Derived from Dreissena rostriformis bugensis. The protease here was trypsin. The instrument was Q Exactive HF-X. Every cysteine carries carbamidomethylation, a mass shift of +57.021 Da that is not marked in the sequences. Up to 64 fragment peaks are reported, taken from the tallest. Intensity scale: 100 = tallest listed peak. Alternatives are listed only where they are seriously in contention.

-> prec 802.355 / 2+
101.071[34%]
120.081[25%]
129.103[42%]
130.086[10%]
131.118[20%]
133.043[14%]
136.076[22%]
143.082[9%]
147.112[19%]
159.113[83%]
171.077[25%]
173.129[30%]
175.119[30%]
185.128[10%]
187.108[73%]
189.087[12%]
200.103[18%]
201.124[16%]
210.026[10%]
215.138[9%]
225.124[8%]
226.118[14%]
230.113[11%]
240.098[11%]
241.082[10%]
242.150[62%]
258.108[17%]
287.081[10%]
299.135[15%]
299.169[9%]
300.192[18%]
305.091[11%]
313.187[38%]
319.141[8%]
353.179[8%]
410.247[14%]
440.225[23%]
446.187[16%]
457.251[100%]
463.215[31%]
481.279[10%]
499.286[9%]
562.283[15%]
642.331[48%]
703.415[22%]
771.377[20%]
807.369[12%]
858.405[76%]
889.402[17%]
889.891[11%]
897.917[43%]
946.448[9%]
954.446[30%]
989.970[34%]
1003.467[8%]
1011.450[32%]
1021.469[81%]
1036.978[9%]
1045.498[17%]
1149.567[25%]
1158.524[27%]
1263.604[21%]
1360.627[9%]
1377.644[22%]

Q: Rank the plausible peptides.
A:
1. STQEFGFNMVNSDK (prob. 0.99)

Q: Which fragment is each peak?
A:
y1: 147.112
y4: 463.215
y5: 562.283
y7: 807.369
y9: 1011.450
y10: 1158.524
b2: 189.087
b4: 446.187
y1-18: 129.103
y1-17: 130.086
b2-18: 171.077
b3-18: 299.135
Q immonium: 101.071
F immonium: 120.081
Likely also present: SVLQALGSCLNNKYSEGQPGQR, charge 3, m/z 802.73; its peaks: y1 175.119, b2 187.108, b3 300.192, y4 457.251, b5 499.286, y6 642.331, y7 771.377, y8 858.405, y9 1021.469, y10 1149.567, y11 1263.604, y12 1377.644